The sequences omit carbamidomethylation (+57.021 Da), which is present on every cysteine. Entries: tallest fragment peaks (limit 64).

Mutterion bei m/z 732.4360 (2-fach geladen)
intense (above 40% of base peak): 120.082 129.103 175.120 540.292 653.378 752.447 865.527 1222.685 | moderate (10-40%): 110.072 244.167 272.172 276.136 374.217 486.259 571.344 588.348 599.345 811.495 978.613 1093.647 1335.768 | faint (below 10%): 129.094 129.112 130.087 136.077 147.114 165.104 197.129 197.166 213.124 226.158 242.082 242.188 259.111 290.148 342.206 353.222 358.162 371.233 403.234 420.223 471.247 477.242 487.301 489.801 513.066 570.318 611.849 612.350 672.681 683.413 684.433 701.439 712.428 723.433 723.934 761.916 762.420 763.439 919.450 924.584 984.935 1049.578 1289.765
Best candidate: KIEDILVLHLDR (confident, 99%)
Modified residues: none | Elemental formula: C66H114N18O19 | Theoretical neutral mass: 1462.8508 Da | Neutral mass: 1462.857 Da
Peak assignments: y10 = 1222.69, y7 = 865.53, y1 = 175.12, y5 = 653.38, y6 = 752.45, y4 = 540.29, y8 = 978.61, y9 = 1093.65, y11 = 1335.77, b4 = 486.26, b5 = 599.35, imm H = 110.07, b7 = 811.50, int. IED = 358.16, b8 = 924.58, b11 = 1289.77, parent-17^2 = 723.93, b3 = 371.23, y3 = 403.23, parent-18^2 = 723.43, y10^2 M+1 = 612.35, int. IEDI = 471.25, b2 = 242.19, b6 = 712.43, y2 = 290.15, y10^2 = 611.85, b3-18 = 353.22, int. DIL = 342.21, a6 = 684.43

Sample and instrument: The biological source of the sample is Homo sapiens. Fragmentation | HCD.